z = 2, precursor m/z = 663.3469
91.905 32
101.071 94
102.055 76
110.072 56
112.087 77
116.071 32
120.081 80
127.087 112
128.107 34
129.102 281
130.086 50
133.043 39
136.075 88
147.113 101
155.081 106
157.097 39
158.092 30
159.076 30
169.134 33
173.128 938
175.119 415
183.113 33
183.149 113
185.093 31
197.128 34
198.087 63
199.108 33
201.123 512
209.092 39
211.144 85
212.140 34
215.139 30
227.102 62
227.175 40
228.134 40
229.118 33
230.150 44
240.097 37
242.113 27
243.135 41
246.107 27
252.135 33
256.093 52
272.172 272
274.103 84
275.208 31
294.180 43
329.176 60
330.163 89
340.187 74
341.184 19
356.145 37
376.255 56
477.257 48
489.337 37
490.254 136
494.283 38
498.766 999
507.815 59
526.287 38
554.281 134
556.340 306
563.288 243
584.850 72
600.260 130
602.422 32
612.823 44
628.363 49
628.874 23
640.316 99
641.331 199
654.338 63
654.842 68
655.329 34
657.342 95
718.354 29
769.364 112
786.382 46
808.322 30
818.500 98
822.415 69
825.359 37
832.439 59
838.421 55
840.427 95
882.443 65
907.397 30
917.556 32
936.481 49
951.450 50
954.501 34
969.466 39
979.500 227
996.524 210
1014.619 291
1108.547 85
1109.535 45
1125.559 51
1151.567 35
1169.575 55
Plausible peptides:
#1 TVEPLEYYRR (99%)
Molecular formula: C60H92N16O18; Theoretical neutral mass: 1324.6776 Da; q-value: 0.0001; Organism: Homo sapiens; Observed mass: 1324.679 Da; Order not shown by the fragments: P4-L5, Y8-R9
Assigned peaks: y7²⁺ 498.766 | a2 173.128 | b2 201.123 | y1 175.119 | y8²⁺ 563.288 | y7-NH3 979.500 | y7 996.524 | y7-NH3²⁺ 490.254 | y8-H2O²⁺ 554.281 | int. PL-CO 183.149 | y5-NH3 769.364 | y4-NH3 640.316 | y4 657.342 | b3 330.163 | Y immonium 136.075 | int. PL 211.144 | y8-NH3 1108.547 | R-NH3 immonium 112.087 | E immonium 102.055 | int. EPL 340.187 | int. PLEYYR 822.415 | precursor-H2O²⁺+i 654.842 | y6-NH3 882.443 | precursor-H2O²⁺ 654.338 | int. EP 227.102 | y8 1125.559 | y3-NH3 477.257 | y5 786.382 | y9²⁺ 612.823 | int. LE 243.135 | int. EP-H2O 209.092 | y3 494.283 | b9 1151.567 | b2-H2O 183.113 | int. VE 229.118 | int. EP-CO 199.108 | int. LE-CO 215.139 | y1-NH3 158.092

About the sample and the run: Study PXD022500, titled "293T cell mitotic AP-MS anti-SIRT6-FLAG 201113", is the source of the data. Taxon: Homo sapiens. Sample conditions: strain: HEK293T; material: cells; treatment: paclitaxel (mitotic arrest); time: mitosis; medium: DMEM with 10% fetal bovine serum; extract: anti-FLAG immunoprecipitation, in-gel digest. The proteins were cleaved with trypsin. Spectra were recorded on Q Exactive HF using HCD fragmentation.